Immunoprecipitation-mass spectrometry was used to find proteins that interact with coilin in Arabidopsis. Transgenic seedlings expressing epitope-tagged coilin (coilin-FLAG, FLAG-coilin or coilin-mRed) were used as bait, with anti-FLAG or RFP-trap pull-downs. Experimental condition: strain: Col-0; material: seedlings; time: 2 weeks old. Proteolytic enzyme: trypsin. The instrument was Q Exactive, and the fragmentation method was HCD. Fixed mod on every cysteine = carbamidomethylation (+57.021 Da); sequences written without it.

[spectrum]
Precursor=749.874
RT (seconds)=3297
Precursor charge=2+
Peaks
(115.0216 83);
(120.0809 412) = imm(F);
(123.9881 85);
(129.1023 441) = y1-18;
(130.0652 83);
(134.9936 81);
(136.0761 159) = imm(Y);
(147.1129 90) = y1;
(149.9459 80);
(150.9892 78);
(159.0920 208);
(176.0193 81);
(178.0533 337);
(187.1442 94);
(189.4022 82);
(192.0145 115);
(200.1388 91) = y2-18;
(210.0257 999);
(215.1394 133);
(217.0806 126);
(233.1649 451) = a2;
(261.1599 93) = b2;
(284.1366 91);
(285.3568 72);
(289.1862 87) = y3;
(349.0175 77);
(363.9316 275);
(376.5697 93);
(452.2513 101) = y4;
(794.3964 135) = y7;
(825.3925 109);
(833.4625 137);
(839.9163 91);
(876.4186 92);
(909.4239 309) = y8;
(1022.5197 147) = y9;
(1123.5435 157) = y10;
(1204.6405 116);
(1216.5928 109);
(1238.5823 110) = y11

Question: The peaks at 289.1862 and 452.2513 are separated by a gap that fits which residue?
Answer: They sit 163.0651 apart, and that matches tyrosine (Y) (residue mass 163.0633).

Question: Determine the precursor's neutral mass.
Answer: 1497.733 Da, the result of (m/z minus 1.00728) times 2.

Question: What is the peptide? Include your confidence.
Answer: LFDTIDNLDYAAK
Confidence in the match: 0.99